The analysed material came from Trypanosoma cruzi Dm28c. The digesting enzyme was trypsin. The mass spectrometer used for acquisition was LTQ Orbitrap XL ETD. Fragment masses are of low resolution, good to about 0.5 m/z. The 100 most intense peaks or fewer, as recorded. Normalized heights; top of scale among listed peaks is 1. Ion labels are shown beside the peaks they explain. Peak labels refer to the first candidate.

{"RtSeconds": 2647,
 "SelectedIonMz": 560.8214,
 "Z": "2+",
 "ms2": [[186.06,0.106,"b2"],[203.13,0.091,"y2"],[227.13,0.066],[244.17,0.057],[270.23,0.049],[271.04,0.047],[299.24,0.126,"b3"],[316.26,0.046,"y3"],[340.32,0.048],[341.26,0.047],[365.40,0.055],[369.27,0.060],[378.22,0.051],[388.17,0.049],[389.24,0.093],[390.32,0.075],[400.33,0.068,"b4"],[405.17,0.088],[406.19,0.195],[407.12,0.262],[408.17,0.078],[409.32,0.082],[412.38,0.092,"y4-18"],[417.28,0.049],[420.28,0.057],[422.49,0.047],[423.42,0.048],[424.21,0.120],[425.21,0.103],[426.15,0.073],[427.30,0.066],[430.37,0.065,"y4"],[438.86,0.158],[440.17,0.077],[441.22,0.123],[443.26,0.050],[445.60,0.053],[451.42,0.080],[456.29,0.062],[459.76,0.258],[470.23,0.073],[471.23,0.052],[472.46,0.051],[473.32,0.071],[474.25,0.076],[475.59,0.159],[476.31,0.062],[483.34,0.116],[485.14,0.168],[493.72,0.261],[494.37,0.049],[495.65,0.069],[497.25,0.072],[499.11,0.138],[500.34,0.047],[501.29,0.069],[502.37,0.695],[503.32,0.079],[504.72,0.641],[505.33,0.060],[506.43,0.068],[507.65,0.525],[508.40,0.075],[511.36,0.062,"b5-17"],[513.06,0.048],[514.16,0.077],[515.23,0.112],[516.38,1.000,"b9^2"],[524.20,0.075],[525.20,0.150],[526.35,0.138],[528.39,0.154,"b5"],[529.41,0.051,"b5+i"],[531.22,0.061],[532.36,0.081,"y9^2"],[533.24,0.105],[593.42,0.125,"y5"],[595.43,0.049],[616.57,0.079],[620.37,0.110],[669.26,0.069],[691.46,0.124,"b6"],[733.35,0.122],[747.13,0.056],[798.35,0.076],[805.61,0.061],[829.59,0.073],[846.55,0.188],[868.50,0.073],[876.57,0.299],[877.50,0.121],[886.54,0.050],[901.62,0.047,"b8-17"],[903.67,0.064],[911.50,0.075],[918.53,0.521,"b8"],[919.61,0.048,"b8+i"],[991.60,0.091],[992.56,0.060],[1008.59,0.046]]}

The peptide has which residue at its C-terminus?
It is alanine (A).

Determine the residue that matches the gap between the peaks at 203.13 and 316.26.
For a gap of 113.13, the match is leucine or isoleucine (L/I), with residue mass 113.08.

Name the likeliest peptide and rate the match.
1. GKITQYNLLA (confidence 0.99)

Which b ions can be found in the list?
b2, b3, b4, b5, b6, b8 and b9.

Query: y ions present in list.
y2, y3, y4, y5 and y9.